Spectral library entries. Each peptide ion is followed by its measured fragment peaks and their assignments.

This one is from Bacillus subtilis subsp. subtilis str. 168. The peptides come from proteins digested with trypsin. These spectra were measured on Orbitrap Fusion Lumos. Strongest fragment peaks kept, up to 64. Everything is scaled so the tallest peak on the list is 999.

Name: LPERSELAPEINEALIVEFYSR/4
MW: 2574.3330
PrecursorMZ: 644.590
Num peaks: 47
178.28 999
188.51 76
204.54 82
209.80 78
218.49 85
222.25 81
229.12 111 int. VE
235.80 87
262.15 140 y2+
400.70 106 y6++
425.21 107 y3+
448.75 105 b8++
456.01 97
479.24 97
493.59 154
517.27 149
517.60 293
554.96 177
555.30 219
556.85 93
562.29 128
572.28 283 y4+
592.99 161
618.33 130 b11++
625.68 341
675.36 160 b12++
701.33 601 y5+
738.90 100
739.88 266 b13++
740.38 285 b13++ isotope
766.88 112 b14-NH3++
775.40 682 b14++
800.39 815 y6+
825.45 92 b7+
831.94 614 b15++
840.44 100 y14++
888.48 193 b16++
896.48 346 b8+
913.48 401 y7+
920.56 111
937.36 102
938.02 112 b17++
1122.59 96 b10+
1125.62 97
1199.35 97
1585.48 100
1637.61 116
Estimated probability: 0.99

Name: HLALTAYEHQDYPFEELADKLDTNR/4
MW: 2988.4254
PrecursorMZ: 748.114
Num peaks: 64
175.12 113 y1+
178.28 252
178.28 642
223.16 335 a2+
251.15 645 b2+
300.16 121 int. LAD
373.71 149 y6++
381.21 120
390.21 257 y3+
505.24 174 y4+
510.26 120
518.76 117 b9++
527.28 107
583.30 127
618.32 212 y5+
640.31 172 b11++
655.62 100
680.36 533
691.58 94
693.32 95
698.00 221
721.84 212 b12++
736.36 98
737.35 105
737.58 105
743.11 94
743.61 119 precursor-H2O++++
743.86 227 precursor-NH3++++
744.11 209 precursor-NH3++++ isotope
746.42 99 y6+
751.40 477
771.69 109
773.39 98
774.39 214 y13++
795.06 123
835.41 113
843.90 105 b14++
855.92 159 y14++
861.44 125 y7+
867.75 103
878.69 127
882.43 107
889.43 125
890.09 166 y22+++
902.43 102
908.42 156 b15++
913.77 693 y23+++
915.46 135 y8-NH3+
925.43 181
932.48 238 y8+
951.46 118 y24+++
951.80 352 y24+++ isotope
967.16 93
969.45 106
972.94 188 b16++
977.46 161 y16++
982.44 128
982.94 999
1039.48 442
1045.56 106 y9+
1046.49 122
1121.01 164
1123.52 94
1185.54 99
Estimated probability: 0.99